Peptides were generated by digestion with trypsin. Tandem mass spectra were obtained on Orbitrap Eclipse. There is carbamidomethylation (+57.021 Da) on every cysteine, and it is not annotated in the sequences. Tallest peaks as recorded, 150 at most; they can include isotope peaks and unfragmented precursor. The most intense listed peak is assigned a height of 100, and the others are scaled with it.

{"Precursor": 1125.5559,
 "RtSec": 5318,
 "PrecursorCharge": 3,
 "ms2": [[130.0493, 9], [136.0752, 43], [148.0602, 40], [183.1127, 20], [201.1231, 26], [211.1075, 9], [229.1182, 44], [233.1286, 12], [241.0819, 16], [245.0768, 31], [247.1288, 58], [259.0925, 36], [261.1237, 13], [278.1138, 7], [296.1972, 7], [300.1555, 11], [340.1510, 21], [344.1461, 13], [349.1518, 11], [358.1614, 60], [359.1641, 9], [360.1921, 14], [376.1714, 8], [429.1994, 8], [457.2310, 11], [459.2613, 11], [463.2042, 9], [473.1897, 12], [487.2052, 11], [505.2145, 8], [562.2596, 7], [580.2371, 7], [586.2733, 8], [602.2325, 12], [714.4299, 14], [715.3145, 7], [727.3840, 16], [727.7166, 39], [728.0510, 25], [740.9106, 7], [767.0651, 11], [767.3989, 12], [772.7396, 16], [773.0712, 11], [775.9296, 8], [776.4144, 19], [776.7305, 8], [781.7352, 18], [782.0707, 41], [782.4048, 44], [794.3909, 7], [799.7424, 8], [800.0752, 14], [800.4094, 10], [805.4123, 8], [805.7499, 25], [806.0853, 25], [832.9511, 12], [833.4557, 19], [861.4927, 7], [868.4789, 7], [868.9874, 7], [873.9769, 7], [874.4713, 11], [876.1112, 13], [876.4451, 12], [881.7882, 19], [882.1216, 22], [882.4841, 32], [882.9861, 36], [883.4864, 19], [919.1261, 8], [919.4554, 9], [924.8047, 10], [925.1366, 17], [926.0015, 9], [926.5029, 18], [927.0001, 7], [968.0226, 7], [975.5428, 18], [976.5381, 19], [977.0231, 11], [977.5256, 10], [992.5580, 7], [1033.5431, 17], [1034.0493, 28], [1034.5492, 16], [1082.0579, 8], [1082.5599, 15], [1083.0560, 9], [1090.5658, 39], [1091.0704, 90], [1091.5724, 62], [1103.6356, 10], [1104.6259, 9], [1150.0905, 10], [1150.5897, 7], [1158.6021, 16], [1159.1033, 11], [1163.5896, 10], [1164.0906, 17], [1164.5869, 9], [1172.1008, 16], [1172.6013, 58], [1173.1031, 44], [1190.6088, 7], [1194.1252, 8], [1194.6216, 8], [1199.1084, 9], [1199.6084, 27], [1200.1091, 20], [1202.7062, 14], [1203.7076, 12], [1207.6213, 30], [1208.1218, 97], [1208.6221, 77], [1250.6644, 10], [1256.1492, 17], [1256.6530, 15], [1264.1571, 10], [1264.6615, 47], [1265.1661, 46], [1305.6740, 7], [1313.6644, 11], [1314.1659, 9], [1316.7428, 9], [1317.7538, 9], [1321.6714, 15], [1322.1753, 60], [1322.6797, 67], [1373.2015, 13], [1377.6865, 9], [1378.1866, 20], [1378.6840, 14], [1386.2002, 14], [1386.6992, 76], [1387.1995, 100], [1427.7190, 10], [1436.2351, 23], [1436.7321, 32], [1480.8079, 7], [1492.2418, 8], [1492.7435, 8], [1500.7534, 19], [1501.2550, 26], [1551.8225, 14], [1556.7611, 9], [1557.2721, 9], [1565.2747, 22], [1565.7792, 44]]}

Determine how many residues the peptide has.
It has 29 residues.

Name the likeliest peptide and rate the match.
{"YPVVVRFNKVNYANVSTNNYALDEVEEVE": "high"}

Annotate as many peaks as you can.
148.0602 y1
247.1288 y2
376.1714 y3
505.2145 y4
261.1237 b2
360.1921 b3
459.2613 b4
714.4299 b6
861.4927 b7
975.5428 b8
1103.6356 b9
1202.7062 b10
1316.7428 b11
775.9296 b13²⁺
832.9511 b14²⁺
882.4841 b15²⁺
926.0015 b16²⁺
1033.5431 b18²⁺
1090.5658 b19²⁺
1172.1008 b20²⁺
1207.6213 b21²⁺
1264.1571 b22²⁺
1321.6714 b23²⁺
1386.2002 b24²⁺
130.0493 y1-H2O
229.1182 y2-H2O
358.1614 y3-H2O
487.2052 y4-H2O
586.2733 y5-H2O
715.3145 y6-H2O
873.9769 b15-NH3²⁺
1082.0579 b19-NH3²⁺
1163.5896 b20-NH3²⁺
1199.1084 b21-NH3²⁺
1377.6865 b24-NH3²⁺
233.1286 a2
296.1972 int. PVV
300.1555 int. ALD
344.1461 int. DEV
349.1518 int. NYA
429.1994 int. ALDE
457.2310 int. LDEV
473.1897 int. DEVE
136.0752 imm Y
359.1641 y3-H2O+i
833.4557 b14²⁺+i
874.4713 b15-NH3²⁺+i
882.9861 b15²⁺+i
883.4864 b15²⁺+2i
926.5029 b16²⁺+i
927.0001 b16²⁺+2i
976.5381 b8+i
1034.0493 b18²⁺+i
1034.5492 b18²⁺+2i
1082.5599 b19-NH3²⁺+i
1083.0560 b19-NH3²⁺+2i
1091.0704 b19²⁺+i
1091.5724 b19²⁺+2i
1164.0906 b20-NH3²⁺+i
1164.5869 b20-NH3²⁺+2i
1203.7076 b10+i
1317.7538 b11+i
1378.1866 b24-NH3²⁺+i
1378.6840 b24-NH3²⁺+2i

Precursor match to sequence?
Calc. m/z 1125.5562, error -0.2 ppm.

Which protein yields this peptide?
Uncharacterized protein (KIW84_061780, A0A9D4W584, Pisum sativum), residues 116 to 144.

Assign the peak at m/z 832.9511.
That peak, m/z 832.9511, is b14²⁺: the first 14 residues (YPVVVRFNKVNYAN), charge 2+.